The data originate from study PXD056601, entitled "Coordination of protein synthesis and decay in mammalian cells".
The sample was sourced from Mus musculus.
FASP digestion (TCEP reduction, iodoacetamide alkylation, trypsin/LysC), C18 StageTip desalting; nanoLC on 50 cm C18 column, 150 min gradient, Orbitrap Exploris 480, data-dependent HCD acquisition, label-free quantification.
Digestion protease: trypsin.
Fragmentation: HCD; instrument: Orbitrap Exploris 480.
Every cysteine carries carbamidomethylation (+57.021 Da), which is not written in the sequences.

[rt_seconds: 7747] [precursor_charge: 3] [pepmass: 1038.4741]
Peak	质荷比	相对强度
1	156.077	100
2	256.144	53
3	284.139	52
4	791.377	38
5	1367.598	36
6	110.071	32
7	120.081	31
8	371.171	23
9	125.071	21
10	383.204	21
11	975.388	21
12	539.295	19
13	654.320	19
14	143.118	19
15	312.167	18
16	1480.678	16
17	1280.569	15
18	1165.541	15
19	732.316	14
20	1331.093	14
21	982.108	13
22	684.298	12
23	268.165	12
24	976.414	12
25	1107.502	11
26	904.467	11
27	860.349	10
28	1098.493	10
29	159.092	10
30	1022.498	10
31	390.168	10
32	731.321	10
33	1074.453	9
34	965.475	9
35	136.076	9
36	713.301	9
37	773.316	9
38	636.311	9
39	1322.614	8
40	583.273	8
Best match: GLPWSCSIEDVQNFLSDCTIHDGVAGVH [very likely]
Explained intensity: 76%
Cleavages seen: 12 of 27
Protein's organism: Mus musculus
Assigned peaks: y1 156.077; y3 312.167; y4 383.204; y6 539.295; y7 654.320; y8 791.377; y9 904.467; y11 1165.541; y11(2+) 583.273; y12 1280.569; y13 1367.598; y13(2+) 684.298; y14 1480.678; b3 268.165; y7-18 636.311; y20-17(2+) 1098.493; a2 143.118; internal PW-28 256.144; internal PW 284.139; internal PWS 371.171; internal PWSCSI 731.321; imm H 110.071; imm F 120.081; imm W 159.092